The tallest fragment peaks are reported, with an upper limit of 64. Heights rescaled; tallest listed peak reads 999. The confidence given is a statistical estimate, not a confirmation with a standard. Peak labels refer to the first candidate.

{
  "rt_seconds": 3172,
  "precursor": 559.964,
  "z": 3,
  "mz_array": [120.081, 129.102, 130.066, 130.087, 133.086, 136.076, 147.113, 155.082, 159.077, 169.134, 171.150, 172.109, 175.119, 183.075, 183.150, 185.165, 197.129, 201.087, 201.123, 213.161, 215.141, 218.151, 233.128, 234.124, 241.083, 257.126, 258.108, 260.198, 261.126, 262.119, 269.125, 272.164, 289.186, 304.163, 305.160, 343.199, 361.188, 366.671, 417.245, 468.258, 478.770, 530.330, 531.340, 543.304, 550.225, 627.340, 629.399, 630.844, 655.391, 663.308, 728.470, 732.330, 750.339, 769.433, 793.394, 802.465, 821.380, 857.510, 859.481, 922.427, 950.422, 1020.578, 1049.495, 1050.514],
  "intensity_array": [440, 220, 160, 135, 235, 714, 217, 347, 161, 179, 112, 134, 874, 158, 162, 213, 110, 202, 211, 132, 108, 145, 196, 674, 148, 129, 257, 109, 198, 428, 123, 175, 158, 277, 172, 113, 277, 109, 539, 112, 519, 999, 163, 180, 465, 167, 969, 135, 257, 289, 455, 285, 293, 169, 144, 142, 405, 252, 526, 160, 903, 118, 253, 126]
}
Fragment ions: 136.076 is Imm-Y, 159.077 is internal-SA, 175.119 is y1, 183.075 is internal-AE-H2O, 185.165 is internal-VL-CO, 201.087 is internal-AE, 201.123 is internal-LS, 213.161 is internal-VL, 304.163 is y2, 366.671 is b6-H2O++, 417.245 is y3, 530.330 is y4, 550.225 is b4, 629.399 is y5, 663.308 is b5, 728.470 is y6, 732.330 is b6-H2O, 750.339 is b6, 821.380 is b7, 857.510 is y7, 922.427 is a8, 950.422 is b8, 1049.495 is b9
Best candidate: RYDDLSAEVVLLER, 99%
Mods: none
Formula: C73H120N20O25
Monoisotopic mass: 1676.8733 Da
Backbone bonds with an ion: 10 of 13
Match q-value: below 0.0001
Protein: ATPase involved in DNA repair (FRAAL0957, Q0RS42)
Residues: 79-92
Precursor neutral mass: 1676.870 Da
Stretches of unproven order: R1-D4

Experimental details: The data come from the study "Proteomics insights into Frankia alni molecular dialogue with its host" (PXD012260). Taxonomy: Frankia alni ACN14a. Recorded for this sample: strain: ACN14a. Peptides were produced with trypsin as the protease. Spectra were acquired on Q Exactive.